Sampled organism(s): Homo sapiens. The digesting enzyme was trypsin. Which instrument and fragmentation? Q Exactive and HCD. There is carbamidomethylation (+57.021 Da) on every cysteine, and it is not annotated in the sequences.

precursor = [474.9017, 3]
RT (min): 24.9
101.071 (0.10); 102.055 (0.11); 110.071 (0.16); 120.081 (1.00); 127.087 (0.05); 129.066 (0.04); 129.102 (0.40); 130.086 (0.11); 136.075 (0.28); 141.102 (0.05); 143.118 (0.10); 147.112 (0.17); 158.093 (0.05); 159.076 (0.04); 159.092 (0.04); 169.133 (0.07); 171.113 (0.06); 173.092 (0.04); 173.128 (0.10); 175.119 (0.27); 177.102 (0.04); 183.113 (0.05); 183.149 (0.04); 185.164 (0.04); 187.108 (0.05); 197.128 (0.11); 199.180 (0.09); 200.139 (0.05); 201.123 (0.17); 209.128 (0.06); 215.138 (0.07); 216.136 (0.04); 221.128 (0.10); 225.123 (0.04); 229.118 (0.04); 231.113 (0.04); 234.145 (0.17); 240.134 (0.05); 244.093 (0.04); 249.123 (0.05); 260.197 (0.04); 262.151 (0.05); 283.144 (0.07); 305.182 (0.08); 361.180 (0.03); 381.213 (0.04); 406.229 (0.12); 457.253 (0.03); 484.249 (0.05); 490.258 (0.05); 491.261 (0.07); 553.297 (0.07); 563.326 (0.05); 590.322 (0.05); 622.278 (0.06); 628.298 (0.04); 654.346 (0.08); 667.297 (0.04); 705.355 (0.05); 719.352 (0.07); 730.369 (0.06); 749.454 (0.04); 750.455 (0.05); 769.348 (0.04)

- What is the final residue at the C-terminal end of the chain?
  K (lysine).

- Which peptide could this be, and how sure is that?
  1) KQYDSFTFTASK (confident, 99%)

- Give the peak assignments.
  y(1) at 147.112 | y(2) at 234.145 | y(3) at 305.182 | y(4) at 406.229 | y(5) at 553.297 | y(6) at 654.346 | b(5) at 622.278 | b(6) at 769.348 | y(1)-H2O at 129.102 | y(1)-NH3 at 130.086 | y(2)-H2O at 216.136 | b(2)-NH3 at 240.134 | b(2)-H2O++ at 120.081 | imm. Q at 101.071 | imm. Y at 136.075

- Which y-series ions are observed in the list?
  y1, y2, y3, y4, y5 and y6.

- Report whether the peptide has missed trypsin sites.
  The chain stayed uncut after K1, which makes 1.

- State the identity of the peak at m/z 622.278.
  The ion b(5) accounts for m/z 622.278: the first 5 residues (KQYDS), charge 1+.

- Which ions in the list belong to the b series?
  b5 and b6.